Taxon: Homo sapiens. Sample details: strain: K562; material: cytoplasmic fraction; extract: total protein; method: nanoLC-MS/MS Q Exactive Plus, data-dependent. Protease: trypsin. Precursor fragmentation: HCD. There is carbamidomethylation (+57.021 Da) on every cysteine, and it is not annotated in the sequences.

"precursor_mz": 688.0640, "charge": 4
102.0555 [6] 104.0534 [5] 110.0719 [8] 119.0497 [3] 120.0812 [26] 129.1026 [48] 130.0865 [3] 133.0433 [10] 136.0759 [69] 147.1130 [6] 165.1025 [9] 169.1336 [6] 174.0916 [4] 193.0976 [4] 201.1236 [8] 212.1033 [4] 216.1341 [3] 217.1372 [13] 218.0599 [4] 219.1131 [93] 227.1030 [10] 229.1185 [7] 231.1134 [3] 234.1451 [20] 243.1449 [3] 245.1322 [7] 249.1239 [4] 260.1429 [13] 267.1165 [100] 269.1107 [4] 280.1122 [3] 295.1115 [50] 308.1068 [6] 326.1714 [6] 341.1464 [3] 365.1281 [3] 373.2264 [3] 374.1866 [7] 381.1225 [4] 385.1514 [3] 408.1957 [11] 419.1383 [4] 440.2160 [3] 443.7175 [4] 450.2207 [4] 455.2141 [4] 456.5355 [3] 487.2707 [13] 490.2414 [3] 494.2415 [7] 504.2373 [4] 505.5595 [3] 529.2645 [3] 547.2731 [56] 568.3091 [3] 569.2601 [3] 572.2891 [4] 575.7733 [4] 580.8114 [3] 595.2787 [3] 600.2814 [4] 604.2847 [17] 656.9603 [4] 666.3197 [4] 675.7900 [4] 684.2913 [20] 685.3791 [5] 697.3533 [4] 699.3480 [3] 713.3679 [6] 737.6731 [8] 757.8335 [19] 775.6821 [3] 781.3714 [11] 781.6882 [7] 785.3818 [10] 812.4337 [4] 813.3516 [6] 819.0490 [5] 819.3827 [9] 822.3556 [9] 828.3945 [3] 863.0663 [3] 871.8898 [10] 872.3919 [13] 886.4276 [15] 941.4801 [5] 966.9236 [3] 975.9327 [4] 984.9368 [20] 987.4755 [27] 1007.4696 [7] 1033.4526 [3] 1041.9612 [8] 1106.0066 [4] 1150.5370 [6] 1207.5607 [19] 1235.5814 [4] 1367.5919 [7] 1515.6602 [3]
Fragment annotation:
ion	m/z
y1 +K	147.1130
y2 +S	234.1451
y4 +SE	450.2207
y5 +P	547.2731
y7 +TH	785.3818
y8 +T	886.4276
y8^2+	443.7175
y9 +T	987.4755
y9^2+	494.2415
y10 +Y	1150.5370
y10^2+	575.7733
y11 +G	1207.5607
y11^2+	604.2847
y12 +C	1367.5919
y12^3+	456.5355
y13^2+ +F	757.8335
y13^3+	505.5595
y14^2+ +E	822.3556
y15^2+ +V	871.8898
y17^2+ +PE	984.9368
y17^3+	656.9603
y18^2+ +N	1041.9612
y19^2+ +K	1106.0066
y19^3+	737.6731
y21^3+ +IM	819.0490
b2 +YM	295.1115
b3 +I	408.1957
b6 +MKN	781.3714
b8 +PE	1007.4696
b8^2+	504.2373
b10 +VE	1235.5814
b17^2+	1033.4526
y1-H2O	129.1026
y1-NH3	130.0865
y2-H2O	216.1341
y5-H2O	529.2645
y6-H2O	666.3197
y11-H2O^2+	595.2787
y12-NH3^2+	675.7900
y14-H2O^2+	813.3516
y17-H2O^2+	975.9327
a2	267.1165
EV-CO internal	201.1236
NP internal	212.1033
MI-CO internal	217.1372
CG internal	218.0599
PE internal	227.1030
EV internal	229.1185
KN internal	243.1449
MI internal	245.1322
MK internal	260.1429
FC-CO internal	280.1122
FC internal	308.1068
PEV internal	326.1714
NPE internal	341.1464
FCG internal	365.1281
IMK internal	373.2264
MKN internal	374.1866
CGY internal	381.1225
NPEV internal	440.2160
PEVE internal	455.2141
IMKN internal	487.2707
imm. E	102.0555
imm. M	104.0534
imm. H	110.0719
imm. F	120.0812
imm. C(cam)	133.0433
imm. Y	136.0759
y21^3+ isotope	819.3827
y15^2+ isotope	872.3919
Best candidate: YMIMKNPEVEFCGYTTTHPSESK
Probability: 0.99
Competing matches: none
Monoisotopic mass: 2748.2234 Da | Precursor mass error: +1.3 ppm | Cleavages seen: 19 of 22 | Protein: DNA-directed RNA polymerases I and III subunit RPAC2 (POLR1D, P0DPB6) | Location: 57-79 | Protein's organism: Homo sapiens | Order not shown by the fragments: Y1-M2, P7-E8, S20-E21